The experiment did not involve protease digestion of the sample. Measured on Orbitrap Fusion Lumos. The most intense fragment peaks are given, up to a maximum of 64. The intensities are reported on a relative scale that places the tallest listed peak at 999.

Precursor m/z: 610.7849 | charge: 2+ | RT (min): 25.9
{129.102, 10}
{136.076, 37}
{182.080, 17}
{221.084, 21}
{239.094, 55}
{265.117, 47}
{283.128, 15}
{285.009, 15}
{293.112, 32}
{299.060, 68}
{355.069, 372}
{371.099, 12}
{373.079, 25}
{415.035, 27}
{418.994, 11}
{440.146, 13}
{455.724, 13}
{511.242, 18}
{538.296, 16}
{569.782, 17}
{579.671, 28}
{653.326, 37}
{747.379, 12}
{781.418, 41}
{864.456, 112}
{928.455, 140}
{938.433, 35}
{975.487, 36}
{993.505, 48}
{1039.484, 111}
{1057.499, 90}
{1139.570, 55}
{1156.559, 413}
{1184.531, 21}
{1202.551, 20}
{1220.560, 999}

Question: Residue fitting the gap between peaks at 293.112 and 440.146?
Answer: Gap: 147.034 | Match: methionine (M) with oxidation | Residue mass: 147.035

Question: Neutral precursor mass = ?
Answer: That works out to 1219.555 Da: (m/z − 1.00728) × 2.

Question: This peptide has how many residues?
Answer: Residues: 9.

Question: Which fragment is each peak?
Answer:
1220.560  prec
928.455  y7
864.456  y7-CH4SO
1039.484  b8
1057.499  y8
265.117  a2
781.418  y6
653.326  y5
136.076  immonium Y
975.487  b8-CH4SO
938.433  b7
293.112  b2
511.242  b8-H2O²⁺
182.080  y1
538.296  y4
283.128  y2
455.724  y7-H2O²⁺
440.146  b3

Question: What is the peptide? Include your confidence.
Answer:
1) YEM(+15.99)KDRVTY (prob. 99%)